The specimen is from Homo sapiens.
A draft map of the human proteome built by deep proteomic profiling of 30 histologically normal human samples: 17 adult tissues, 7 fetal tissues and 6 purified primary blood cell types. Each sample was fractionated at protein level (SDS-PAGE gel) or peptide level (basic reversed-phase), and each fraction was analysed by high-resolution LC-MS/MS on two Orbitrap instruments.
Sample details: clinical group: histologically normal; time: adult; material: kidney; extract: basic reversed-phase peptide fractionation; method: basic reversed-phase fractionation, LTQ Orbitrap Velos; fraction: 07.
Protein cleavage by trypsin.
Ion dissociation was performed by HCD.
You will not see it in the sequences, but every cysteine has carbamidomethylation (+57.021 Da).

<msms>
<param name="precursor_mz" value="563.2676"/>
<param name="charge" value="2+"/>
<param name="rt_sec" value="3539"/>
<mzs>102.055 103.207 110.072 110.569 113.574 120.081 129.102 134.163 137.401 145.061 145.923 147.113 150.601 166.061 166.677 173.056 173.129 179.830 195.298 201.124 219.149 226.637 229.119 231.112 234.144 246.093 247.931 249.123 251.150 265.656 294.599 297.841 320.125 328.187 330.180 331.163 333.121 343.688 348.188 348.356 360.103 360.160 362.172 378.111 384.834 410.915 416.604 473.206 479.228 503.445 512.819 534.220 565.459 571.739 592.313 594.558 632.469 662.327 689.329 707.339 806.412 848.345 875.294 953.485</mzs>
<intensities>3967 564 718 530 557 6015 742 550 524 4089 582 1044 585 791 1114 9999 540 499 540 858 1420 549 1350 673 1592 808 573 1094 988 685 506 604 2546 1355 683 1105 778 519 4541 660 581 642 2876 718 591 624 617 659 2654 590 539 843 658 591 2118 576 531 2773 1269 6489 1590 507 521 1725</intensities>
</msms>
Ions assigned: 102.055 -> imm E | 120.081 -> imm F | 129.102 -> y1-H2O | 145.061 -> a1 | 147.113 -> y1 | 173.056 -> b1 | 201.124 -> int(DL-CO) | 229.119 -> int(DL) | 231.112 -> y4-H2O 2+ | 234.144 -> y2 | 246.093 -> int(MN) | 320.125 -> b2 | 328.187 -> int(VDL) | 330.180 -> y3-H2O | 331.163 -> y3-NH3 | 333.121 -> int(MNS) | 348.188 -> y3 | 360.160 -> int(DLM) | 362.172 -> int(FVD) | 479.228 -> y4 | 534.220 -> b4 | 592.313 -> y5 | 689.329 -> y6-H2O | 707.339 -> y6 | 806.412 -> y7 | 953.485 -> y8
Sequence: (+43.01)-EFVDLMNSK [99%]
Mods: carbamylation on the N-terminus
Molecular formula: C48H76N12O17S
Error: +3.1 ppm
Explained intensity: 70%
Bond coverage: 8 of 8
Stretches of unproven order: none